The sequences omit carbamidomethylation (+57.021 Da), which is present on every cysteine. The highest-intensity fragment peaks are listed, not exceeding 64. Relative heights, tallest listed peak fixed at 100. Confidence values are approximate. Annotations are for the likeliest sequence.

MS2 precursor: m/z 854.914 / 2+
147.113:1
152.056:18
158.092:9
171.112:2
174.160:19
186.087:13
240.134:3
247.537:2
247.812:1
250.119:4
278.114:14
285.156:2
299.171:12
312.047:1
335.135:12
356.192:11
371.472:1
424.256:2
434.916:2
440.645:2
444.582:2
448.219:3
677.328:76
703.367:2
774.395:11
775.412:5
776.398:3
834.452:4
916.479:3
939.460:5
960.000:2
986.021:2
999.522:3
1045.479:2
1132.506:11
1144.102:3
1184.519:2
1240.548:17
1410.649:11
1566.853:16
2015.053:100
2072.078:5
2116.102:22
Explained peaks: 677.328 is y7; 1240.548 is y12; 186.087 is b2; 299.171 is b3; 356.192 is b4; 1410.649 is y14; 158.092 is a2; 939.460 is y9; 776.398 is y8; 147.113 is y1
Peptide: NALGLGEDYVPGSSMAK
Confidence: 0.99
Runners-up: none close
PTMs: none
Molecular formula: C73H117N19O26S
Share of listed intensity explained: 36%
Bond coverage: 8 of 16
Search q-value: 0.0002
Source protein: SRRM2 protein homolog rsr-2 (rsr-2, Q9U213)
Location: 133-149
Organism: Caenorhabditis elegans
Order taken from the database: N1-A2, G6-D8, P11-A16

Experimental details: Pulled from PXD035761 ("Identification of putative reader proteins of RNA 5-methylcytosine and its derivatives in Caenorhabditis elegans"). This one is from Caenorhabditis elegans. The sample: material: whole worm lysate, RNA bait pulldown; time: gravid adult; medium: NGM plates with E. coli HB101. Protease used: trypsin. Tandem mass spectra were obtained on Q Exactive. Peaks come from MaxQuant's processed lists, in which most multiply charged fragments are given as 1+.